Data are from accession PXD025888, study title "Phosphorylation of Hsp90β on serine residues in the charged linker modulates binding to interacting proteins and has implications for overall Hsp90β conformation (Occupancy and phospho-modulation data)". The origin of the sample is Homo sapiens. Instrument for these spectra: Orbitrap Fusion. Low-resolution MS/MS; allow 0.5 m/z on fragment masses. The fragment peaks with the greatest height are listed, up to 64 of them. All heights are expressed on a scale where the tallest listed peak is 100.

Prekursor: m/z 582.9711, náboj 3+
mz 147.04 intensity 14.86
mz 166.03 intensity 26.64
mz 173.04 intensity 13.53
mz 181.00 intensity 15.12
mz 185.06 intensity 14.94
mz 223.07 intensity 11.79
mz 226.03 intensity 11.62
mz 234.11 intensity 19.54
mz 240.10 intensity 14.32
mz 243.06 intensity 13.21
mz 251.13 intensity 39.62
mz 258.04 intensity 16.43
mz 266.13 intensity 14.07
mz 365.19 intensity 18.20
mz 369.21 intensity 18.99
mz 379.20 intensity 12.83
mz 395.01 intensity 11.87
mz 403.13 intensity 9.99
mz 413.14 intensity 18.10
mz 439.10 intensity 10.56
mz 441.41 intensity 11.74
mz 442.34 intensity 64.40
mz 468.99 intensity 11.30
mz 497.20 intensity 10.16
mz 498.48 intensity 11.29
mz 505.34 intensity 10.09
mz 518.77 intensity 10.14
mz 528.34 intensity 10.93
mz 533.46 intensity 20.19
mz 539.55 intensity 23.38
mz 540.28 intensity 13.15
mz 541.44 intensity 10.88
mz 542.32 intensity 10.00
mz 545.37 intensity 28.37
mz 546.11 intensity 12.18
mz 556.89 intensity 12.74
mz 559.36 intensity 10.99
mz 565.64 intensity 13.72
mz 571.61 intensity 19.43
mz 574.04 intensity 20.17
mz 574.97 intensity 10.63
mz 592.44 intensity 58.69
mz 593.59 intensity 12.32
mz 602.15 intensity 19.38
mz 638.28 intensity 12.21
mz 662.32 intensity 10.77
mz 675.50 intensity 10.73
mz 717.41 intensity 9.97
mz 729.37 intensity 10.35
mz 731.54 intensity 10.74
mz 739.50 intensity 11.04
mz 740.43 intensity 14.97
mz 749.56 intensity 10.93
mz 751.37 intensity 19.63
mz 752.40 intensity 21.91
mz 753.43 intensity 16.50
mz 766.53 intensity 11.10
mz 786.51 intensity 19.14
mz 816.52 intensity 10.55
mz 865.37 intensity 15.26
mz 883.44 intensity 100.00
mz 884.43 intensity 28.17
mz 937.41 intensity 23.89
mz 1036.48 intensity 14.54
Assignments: 185.06 [y1 +R(+10)] | 369.21 [y3 +PS] | 505.34 [y4 +K(+8)] | 592.44 [y5 +S] | 365.19 [y6++ +H] | 786.51 [y7 +G] | 883.44 [y8 +P] | 442.34 [y8++] | 251.13 [b2 +IH] | 379.20 [b3 +Q] | 751.37 [b7] | 662.32 [b6-H2O] | 729.37 [y6 or b14-H2O++] | 593.59 [y5 isotope] | 884.43 [y8 isotope]
Sequence: IHQEGDALPGHSK(+8)PSR(+10)
Confidence: 99%
Could also be: none
Modified residues: a heavy SILAC label on K13 and a heavy SILAC label on R16 | Calculated mass: 1745.8928 Da | Error: -0.8 ppm | Cleavages seen: 10 of 15 | Species: Homo sapiens | Residues the ladder does not order: I1-H2, E4-A7, P14-S15